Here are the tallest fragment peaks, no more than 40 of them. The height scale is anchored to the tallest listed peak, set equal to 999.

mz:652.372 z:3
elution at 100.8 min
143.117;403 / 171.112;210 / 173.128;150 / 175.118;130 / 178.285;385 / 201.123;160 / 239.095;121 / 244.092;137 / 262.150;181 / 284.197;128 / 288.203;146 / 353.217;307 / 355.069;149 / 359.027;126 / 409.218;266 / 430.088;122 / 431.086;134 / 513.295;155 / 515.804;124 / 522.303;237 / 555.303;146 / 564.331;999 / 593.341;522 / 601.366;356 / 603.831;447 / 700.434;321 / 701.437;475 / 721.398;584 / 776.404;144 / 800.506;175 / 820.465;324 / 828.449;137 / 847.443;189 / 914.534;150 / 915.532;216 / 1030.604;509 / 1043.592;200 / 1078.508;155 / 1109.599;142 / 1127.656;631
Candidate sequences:
1. GILSITDQPPLVQAIFSR - 0.99
Modified residues: none | Theoretical neutral mass: 1954.0888 Da | Intensity explained: 60% | Bond coverage: 11 of 17 | Organism: Homo sapiens | Measured neutral mass: 1954.094 Da
Fragment assignments:
175.12 → y1
262.15 → y2
409.22 → y3
522.30 → y4
593.34 → y5
721.40 → y6
820.47 → y7
1030.60 → y9
515.80 → y9++
1127.66 → y10
564.33 → y10++
171.11 → b2
284.20 → b3
828.45 → b8
915.53 → y8-H2O
353.22 → b4-H2O
143.12 → a2
173.13 → internal LS-CO
201.12 → internal LS
244.09 → internal DQ

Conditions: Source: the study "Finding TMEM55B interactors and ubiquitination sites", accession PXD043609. Organism: Homo sapiens. The study asks how the lysosomal protein TMEM55B coordinates cellular responses to oxidative stress. GFP-tagged TMEM55B (wild type or the PPXY-motif mutant P66A) was immunoprecipitated from U2OS cells treated with or without sodium arsenite, and the interactors and ubiquitination sites of TMEM55B were identified by mass spectrometry. Experimental condition: strain: U2OS; material: cells; genotype: overexpression of TMEM55B-GFP; extract: GFP immunoprecipitation, gel bands. Protease used: trypsin. Data were collected with HCD fragmentation on Orbitrap Fusion Lumos.